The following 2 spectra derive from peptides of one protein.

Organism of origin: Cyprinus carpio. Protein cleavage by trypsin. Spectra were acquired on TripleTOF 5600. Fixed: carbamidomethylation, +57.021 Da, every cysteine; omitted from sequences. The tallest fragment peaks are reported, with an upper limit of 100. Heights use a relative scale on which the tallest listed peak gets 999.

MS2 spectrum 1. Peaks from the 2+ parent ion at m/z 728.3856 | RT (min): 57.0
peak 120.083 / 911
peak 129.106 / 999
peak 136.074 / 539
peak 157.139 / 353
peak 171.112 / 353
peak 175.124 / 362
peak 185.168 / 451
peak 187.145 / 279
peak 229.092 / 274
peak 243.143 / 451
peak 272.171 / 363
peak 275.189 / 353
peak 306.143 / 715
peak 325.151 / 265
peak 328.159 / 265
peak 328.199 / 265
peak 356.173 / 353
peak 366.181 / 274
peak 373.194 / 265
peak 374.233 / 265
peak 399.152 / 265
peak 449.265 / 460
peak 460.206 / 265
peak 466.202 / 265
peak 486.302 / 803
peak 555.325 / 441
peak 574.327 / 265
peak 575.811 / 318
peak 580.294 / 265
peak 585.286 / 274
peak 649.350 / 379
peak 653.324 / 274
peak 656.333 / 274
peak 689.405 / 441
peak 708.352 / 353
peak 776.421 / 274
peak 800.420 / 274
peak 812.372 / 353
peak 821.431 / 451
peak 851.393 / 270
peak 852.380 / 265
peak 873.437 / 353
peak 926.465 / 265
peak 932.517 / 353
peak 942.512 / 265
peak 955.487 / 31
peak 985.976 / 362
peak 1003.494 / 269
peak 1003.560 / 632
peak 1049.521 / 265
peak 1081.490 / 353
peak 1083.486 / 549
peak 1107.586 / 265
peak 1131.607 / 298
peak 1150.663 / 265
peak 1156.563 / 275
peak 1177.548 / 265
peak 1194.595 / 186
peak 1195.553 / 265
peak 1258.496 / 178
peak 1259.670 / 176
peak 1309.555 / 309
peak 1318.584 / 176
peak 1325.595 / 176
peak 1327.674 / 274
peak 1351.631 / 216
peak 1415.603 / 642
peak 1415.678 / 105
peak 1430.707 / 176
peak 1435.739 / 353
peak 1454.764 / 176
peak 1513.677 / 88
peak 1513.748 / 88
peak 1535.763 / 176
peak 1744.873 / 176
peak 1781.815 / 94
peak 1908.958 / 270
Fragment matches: [(689.405, "y6"), (932.517, "y8"), (1003.560, "y9"), (575.811, "y10^2"), (649.350, "y11^2"), (306.143, "b3"), (1107.586, "b10"), (120.083, "Imm-F")]
Sequence: SAFFADKLNLAMK (prob. 0.99)

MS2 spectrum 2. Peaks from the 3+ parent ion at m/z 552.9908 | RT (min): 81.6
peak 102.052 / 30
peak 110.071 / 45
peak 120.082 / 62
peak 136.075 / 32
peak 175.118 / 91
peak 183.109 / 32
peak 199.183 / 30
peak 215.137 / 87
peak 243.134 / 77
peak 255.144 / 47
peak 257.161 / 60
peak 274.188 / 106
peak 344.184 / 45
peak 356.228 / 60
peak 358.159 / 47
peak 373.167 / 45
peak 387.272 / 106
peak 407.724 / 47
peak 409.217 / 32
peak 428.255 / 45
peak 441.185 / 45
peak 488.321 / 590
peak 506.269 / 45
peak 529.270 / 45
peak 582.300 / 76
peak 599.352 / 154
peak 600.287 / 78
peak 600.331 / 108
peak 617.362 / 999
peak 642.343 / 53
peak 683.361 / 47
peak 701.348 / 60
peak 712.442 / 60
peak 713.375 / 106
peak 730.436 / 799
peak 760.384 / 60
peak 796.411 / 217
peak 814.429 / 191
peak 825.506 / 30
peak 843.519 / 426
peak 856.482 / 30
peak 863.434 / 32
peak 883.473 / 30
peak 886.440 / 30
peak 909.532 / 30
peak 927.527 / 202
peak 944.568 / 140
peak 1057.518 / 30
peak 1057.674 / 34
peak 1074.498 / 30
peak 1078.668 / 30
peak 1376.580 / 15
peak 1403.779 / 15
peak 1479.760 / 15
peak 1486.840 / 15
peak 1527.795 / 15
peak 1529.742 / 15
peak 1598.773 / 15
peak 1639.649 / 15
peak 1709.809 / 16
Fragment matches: [(175.118, "y1"), (274.188, "y2"), (387.272, "y3"), (488.321, "y4"), (617.362, "y5"), (730.436, "y6"), (843.519, "y7"), (944.568, "y8"), (1057.674, "y9"), (257.161, "b3"), (356.228, "b4"), (600.287, "b6"), (713.375, "b7"), (814.429, "b8"), (407.724, "b8^2"), (927.527, "b9"), (599.352, "y5-H2O"), (600.331, "y5-NH3"), (712.442, "y6-H2O"), (825.506, "y7-H2O"), (796.411, "b8-H2O"), (215.137, "LT internal"), (243.134, "EL internal"), (344.184, "ELT internal"), (358.159, "DEL internal")]
Sequence: AKGVDELTIIETLVR (prob. 0.99)

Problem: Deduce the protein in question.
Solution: Annexin (LOC109083873, A0A8C2IZC4).

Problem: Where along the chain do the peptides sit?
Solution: AKGVDELTIIETLVR (62-76), SAFFADKLNLAMK (280-292).

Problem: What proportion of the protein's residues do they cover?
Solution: 8% (28 of 350 residues).